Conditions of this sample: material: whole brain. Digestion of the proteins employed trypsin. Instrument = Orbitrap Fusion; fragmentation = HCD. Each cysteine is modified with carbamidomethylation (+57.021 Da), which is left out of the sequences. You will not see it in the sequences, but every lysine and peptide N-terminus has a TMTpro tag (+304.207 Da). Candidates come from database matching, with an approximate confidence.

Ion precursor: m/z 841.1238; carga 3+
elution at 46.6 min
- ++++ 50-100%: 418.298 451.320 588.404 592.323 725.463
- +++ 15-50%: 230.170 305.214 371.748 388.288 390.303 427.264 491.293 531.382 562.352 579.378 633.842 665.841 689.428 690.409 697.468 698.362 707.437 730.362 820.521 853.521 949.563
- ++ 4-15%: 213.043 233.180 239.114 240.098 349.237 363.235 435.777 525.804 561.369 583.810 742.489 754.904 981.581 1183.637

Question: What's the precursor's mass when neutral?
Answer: 2520.350 Da, which is the difference m/z − 1.00728 multiplied by 3.

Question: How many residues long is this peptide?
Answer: Its length is 16 residues.

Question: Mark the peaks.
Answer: y1 +K (451.320); y2 +Q (579.378); y3 +Q (707.437); y4 +I (820.521); y5 +E (949.563); b1 +L (418.298); b2 +L (531.382); b3 +G (588.404); b4 +H (725.463); b4(2+) (363.235); b5 +Q (853.521); b5(2+) (427.264); b6 +Q (981.581); b6(2+) (491.293); b8 +SD (1183.637); b8(2+) (592.323); b9(2+) +M[+15.9949] (665.841); b10(2+) +E (730.362); y2-H2O (561.369); y2-NH3 (562.352); y3-H2O (689.428); y3-NH3 (690.409); b7-H2O(2+) (525.804); b8-NH3(2+) (583.810); a1 (390.303); a4 (697.468); tag ion (305.214)

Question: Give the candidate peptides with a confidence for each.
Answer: LLGHQQSDM[+15.9949]ELEIQQK, secure, 99%

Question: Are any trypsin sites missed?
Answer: Count: 0.

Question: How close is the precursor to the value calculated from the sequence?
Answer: theoretical_mz=841.1240; error=-0.3 ppm.

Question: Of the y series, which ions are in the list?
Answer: y1, y2, y3, y4 and y5.